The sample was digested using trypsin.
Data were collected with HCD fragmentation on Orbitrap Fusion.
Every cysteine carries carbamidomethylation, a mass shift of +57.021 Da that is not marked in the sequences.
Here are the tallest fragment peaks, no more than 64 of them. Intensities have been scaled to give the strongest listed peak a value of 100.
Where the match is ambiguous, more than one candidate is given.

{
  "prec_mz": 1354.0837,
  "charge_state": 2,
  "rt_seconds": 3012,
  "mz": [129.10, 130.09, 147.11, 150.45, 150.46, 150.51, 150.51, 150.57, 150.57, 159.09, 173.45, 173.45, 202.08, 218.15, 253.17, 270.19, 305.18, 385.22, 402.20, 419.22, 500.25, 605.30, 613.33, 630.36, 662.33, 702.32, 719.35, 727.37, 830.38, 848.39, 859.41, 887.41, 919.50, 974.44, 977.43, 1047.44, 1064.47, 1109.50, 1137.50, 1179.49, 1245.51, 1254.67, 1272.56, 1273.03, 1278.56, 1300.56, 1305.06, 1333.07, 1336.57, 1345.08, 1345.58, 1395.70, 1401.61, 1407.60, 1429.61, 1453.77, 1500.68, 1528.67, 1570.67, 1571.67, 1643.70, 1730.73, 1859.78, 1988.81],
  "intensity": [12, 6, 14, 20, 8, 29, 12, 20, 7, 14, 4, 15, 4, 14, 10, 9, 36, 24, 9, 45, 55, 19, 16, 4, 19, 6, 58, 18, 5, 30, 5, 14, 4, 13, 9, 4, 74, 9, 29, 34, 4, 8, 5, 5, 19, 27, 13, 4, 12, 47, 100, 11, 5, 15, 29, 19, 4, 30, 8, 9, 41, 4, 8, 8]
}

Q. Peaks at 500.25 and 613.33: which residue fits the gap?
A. The spacing comes out at 113.08. That corresponds to leucine or isoleucine (L/I), residue mass 113.08.

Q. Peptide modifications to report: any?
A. No modifications to list.

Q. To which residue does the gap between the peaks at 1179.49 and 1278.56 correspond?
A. The difference is 99.07, which corresponds to valine (V), residue mass 99.07.

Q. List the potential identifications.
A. IRDDINCSYYEVDSEEGGWNSAK (0.99)

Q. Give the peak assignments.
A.
147.11 y1
218.15 y2
305.18 y3
419.22 y4
605.30 y5
662.33 y6
719.35 y7
848.39 y8
977.43 y9
1064.47 y10
1179.49 y11
1278.56 y12
1407.60 y13
1570.67 y14
270.19 b2
385.22 b3
500.25 b4
613.33 b5
727.37 b6
887.41 b7
974.44 b8
1137.50 b9
1300.56 b10
1429.61 b11
1528.67 b12
1643.70 b13
1730.73 b14
1859.78 b15
1988.81 b16
1245.51 b21^2
129.10 y1-H2O
130.09 y1-NH3
402.20 y4-NH3
702.32 y7-NH3
830.38 y8-H2O
1047.44 y10-NH3
253.17 b2-NH3
859.41 a7
1109.50 a9
1272.56 a10
1401.61 a11
1500.68 a12
1345.08 prec-H2O^2
1345.58 prec-NH3^2
202.08 NS internal
159.09 immonium W
1571.67 y14 M+1

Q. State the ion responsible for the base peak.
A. The ion at m/z 1345.58 is prec-NH3^2, corresponding to the whole peptide after loss of ammonia.